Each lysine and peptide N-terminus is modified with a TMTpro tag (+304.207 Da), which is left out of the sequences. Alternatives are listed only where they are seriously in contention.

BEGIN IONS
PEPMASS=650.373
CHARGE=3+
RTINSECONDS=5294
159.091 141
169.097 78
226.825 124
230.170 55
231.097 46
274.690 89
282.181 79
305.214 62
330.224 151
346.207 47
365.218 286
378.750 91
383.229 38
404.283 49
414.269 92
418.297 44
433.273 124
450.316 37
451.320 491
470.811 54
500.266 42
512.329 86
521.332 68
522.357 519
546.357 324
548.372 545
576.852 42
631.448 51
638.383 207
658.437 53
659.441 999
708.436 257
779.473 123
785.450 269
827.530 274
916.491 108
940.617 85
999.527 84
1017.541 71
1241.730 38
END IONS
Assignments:
y1	451.320
y2	548.372
y2++	274.690
b1	418.297
b3	638.383
b4	785.450
b5	916.491
b6	1017.541
b6-H2O	999.527
whole tag	305.214
Candidates, best first:
- LGYFMTLDGVPK (confidence 0.99)
Modified residues: only the fixed ones
Monoisotopic mass: 1948.0989 Da
Matched intensity: 31%
Bonds covered: 7 of 11
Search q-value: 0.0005
Source protein: Uncharacterized protein (Bd2429, Q6MKG4)
Position in protein: 490-501
Species: Bdellovibrio bacteriovorus

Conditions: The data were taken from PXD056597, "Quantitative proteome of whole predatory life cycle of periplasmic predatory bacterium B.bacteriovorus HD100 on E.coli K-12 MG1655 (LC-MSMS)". The sample is from Bdellovibrio bacteriovorus HD100. Protease for the digest: trypsin. Tandem mass spectra were obtained on Orbitrap Fusion Lumos.